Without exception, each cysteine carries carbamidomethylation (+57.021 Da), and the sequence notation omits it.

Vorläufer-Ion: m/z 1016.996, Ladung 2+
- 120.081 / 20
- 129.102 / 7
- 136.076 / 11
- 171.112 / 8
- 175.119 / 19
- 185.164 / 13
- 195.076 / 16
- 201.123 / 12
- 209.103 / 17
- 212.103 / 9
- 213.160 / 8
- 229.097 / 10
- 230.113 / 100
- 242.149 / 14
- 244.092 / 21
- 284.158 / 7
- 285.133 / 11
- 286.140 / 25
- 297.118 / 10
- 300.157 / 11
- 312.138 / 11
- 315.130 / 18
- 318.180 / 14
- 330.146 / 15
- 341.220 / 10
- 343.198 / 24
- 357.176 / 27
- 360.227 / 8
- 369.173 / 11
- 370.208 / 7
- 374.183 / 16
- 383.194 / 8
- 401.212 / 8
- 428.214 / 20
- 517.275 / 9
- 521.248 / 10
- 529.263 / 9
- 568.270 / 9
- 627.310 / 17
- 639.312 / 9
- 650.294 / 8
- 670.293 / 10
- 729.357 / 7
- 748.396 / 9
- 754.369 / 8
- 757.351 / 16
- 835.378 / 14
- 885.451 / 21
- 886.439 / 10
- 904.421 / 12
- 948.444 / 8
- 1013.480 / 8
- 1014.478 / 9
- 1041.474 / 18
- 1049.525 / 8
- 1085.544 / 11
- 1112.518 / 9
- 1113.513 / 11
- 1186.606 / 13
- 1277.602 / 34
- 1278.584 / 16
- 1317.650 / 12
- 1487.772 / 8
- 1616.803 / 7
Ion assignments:
y3 374.18
y4 521.25
y5 650.29
y7 835.38
y8 948.44
y9 1049.53
y11 1277.60
y11++ 639.31
b2 230.11
b3 343.20
b10 1085.54
b2-H2O 212.10
b5-H2O 568.27
int DAV 286.14
int PMT-H2O 312.14
int QDA 315.13
int PMT 330.15
int LQD 357.18
int QLQ 370.21
int DAVP 383.19
int LQDA 428.21
imm. F 120.08
Suggested sequence: TQLQDAVPMTLGQEFHAF, probability 0.99
Modifications: none | Chemical formula: C91H137N23O28S | Bond coverage: 9 of 17 | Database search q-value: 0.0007 | Organism: Proteus mirabilis | Measured neutral mass: 2031.977 Da | Cleavage: one end was not made by the enzyme

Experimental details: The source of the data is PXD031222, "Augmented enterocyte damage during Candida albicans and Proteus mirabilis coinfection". Organisms in this study: Candida albicans and Proteus mirabilis HI4320. Peptides were produced with trypsin as the protease. Instrument used: Q Exactive HF.